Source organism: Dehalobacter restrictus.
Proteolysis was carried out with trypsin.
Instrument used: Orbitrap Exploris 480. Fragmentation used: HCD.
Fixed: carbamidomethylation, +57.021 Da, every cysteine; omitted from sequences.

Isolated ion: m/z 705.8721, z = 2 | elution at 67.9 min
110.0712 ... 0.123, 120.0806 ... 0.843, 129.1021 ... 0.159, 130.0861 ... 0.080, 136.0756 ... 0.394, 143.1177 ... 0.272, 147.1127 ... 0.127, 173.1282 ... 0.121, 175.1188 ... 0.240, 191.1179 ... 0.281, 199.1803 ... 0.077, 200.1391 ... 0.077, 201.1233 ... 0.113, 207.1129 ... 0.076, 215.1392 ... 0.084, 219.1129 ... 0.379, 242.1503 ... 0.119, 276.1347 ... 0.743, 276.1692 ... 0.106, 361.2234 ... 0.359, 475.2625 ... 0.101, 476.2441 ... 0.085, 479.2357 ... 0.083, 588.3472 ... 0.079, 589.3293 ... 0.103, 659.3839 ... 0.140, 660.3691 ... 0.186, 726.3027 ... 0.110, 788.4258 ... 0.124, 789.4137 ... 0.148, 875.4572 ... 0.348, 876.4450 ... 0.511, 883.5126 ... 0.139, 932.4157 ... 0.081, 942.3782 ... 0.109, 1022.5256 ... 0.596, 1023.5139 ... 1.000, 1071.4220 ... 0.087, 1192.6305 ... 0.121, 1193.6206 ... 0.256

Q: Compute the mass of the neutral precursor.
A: Using (m/z − 1.00728) × 2, the mass is 1409.730 Da.

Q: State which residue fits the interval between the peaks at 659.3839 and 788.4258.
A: Peak-to-peak difference 129.0419; matches glutamate (E), residue mass 129.0426.

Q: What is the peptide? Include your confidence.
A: FAGIFSEALAQTR
Confidence in the match: 0.99

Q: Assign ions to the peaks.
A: 120.0806 -> immonium F | 175.1188 -> y1 | 191.1179 -> a2 | 219.1129 -> b2 | 242.1503 -> AGI internal | 276.1347 -> b3 | 276.1692 -> y2 | 475.2625 -> y4 | 588.3472 -> y5 | 659.3839 -> y6 | 788.4258 -> y7 | 875.4572 -> y8 | 1022.5256 -> y9 | 1192.6305 -> y11
Looks chimeric with: NHNIPLLQIETDYSDADR, 3+, precursor 705.34. Ions: 479.2357 -> b4 | 726.3027 -> y6 | 942.3782 -> y8 | 1071.4220 -> y9